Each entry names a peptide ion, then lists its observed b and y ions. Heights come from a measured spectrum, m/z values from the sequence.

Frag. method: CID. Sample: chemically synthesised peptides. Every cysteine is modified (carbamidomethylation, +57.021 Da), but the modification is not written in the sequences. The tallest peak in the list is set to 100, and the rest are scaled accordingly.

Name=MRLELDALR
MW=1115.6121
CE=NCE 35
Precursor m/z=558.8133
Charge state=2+
# M/Z,Relative intensity,ion
175.12,13,y1
288.15,9,b2
288.20,9,y2
294.18,1,y5++
322.18,1,b5++
359.24,87,y3
379.70,1,b6++
401.23,2,b3
415.22,1,b7++
415.24,1,y7++
474.27,6,y4
493.29,3,y8++
530.28,18,b4
587.35,19,y5
643.36,4,b5
716.39,11,y6
758.39,100,b6
829.42,43,b7
829.48,43,y7
942.51,18,b8
985.58,1,y8

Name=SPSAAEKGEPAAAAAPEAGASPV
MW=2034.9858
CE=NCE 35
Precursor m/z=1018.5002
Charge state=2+
# M/Z,Relative intensity,ion
302.17,1,y3
343.16,1,b4
414.20,2,b5
430.23,1,y5
501.27,6,y6
513.25,11,b11++
543.24,2,b6
584.29,4,b13++
619.80,1,b14++
630.31,1,y7
655.32,6,b15++
671.34,4,b7
727.36,69,y8
728.36,15,b8
768.37,3,b17++
798.40,25,y9
803.89,3,b18++
811.90,1,y18++
832.40,3,b19++
847.42,2,y19++
857.40,47,b9
867.92,18,b20++
869.44,8,y10
882.94,1,y20++
911.43,67,b21++
926.46,2,y21++
940.47,11,y11
954.45,3,b10
959.96,3,b22++
974.98,1,y22++
1025.49,3,b11
1082.55,1,y13
1096.53,21,b12
1167.56,19,b13
1179.60,39,y14
1238.60,37,b14
1309.64,100,b15
1365.66,5,y16
1406.69,1,b16
1493.76,2,y17
1535.73,7,b17
1606.77,7,b18
1622.80,1,y18
1663.79,1,b19
1693.84,2,y19
1734.83,7,b20
1764.88,1,y20
1821.86,9,b21

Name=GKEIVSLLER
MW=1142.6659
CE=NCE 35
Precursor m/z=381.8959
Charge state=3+
# M/Z,Relative intensity,ion
152.58,1,y2++
158.09,1,b3++
175.12,3,y1
186.12,5,b2
209.13,15,y3++
264.16,28,b5++
265.67,23,y4++
304.16,47,y2
307.68,13,b6++
309.18,55,y5++
315.17,1,b3
358.72,7,y6++
364.22,51,b7++
415.26,1,y7++
417.25,100,y3
420.76,21,b8++
428.25,8,b4
485.28,4,b9++
527.32,41,b5
530.33,14,y4
543.83,2,y9++
614.35,13,b6
617.36,32,y5
716.43,1,y6
727.43,8,b7
829.51,1,y7
840.52,1,b8

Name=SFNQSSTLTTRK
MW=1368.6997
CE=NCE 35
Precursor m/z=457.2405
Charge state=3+
# M/Z,Relative intensity,ion
147.11,1,y1
235.11,8,b2
253.16,1,y4++
303.21,1,y2
309.70,1,y5++
349.15,1,b3
360.22,1,y6++
403.74,1,y7++
404.26,1,y3
447.26,5,y8++
477.21,1,b4
505.31,1,y4
511.29,5,y9++
564.24,1,b5
568.31,100,y10++
612.30,1,b11++
618.39,1,y5
641.84,3,y11++
651.27,1,b6
719.44,1,y6
752.32,1,b7
806.47,1,y7
865.41,1,b8
893.51,1,y8